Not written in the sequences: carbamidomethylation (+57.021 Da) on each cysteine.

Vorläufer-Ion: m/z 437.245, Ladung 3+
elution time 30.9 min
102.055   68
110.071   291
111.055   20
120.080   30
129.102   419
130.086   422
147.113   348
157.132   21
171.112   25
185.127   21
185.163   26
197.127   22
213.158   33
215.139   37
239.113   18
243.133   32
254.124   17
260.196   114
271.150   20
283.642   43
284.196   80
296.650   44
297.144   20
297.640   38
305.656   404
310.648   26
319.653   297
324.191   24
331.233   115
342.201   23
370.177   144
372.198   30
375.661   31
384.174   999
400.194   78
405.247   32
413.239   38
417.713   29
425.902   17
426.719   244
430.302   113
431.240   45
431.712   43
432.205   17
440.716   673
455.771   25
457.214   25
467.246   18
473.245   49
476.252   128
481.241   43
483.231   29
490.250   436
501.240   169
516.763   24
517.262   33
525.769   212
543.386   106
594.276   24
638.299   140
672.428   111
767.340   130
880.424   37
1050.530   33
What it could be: {"NRETHEIVALK": "99%"}
PTMs: none; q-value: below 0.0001; From protein: Cyclin-dependent kinase 5 (CDK5, Q00535); Residues: 23-33; Protein's organism: Homo sapiens; Observed mass: 1308.713 Da
Fragment matches:
- 147.113: y1+
- 260.196: y2+
- 331.233: y3+
- 430.302: y4+
- 543.386: y5+
- 672.428: y6+
- 405.247: y7++
- 455.771: y8++
- 271.150: b2+
- 400.194: b3+
- 501.240: b4+
- 638.299: b5+
- 319.653: b5++
- 767.340: b6+
- 384.174: b6++
- 880.424: b7+
- 440.716: b7++
- 490.250: b8++
- 1050.530: b9+
- 525.769: b9++
- 129.102: y1-H2O+
- 130.086: y1-NH3+
- 254.124: b2-NH3+
- 483.231: b4-H2O+
- 310.648: b5-H2O++
- 375.661: b6-NH3++
- 431.712: b7-H2O++
- 432.205: b7-NH3++
- 481.241: b8-H2O++
- 516.763: b9-H2O++
- 372.198: a3+
- 473.245: a4+
- 431.240: precursor-H2O+++
- 157.132: int. AL-CO
- 171.112: int. VA
- 185.127: int. AL
- 185.163: int. IV-CO
- 213.158: int. IV
- 215.139: int. EI-CO
- 239.113: int. TH
- 243.133: int. EI
- 284.196: int. IVA
- 324.191: int. EIV-H2O
- 342.201: int. EIV
- 413.239: int. EIVA
- 102.055: E immonium
- 110.071: H immonium

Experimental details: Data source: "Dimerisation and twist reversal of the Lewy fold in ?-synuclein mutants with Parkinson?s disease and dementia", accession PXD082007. organism=Homo sapiens. Experimental condition: material: brain; extract: sarkosyl-insoluble fraction; clinical group: Parkinson's disease; method: label-free LC-MS/MS, Q Exactive Plus. Peptides were produced with trypsin as the protease. The fragmentation method was HCD.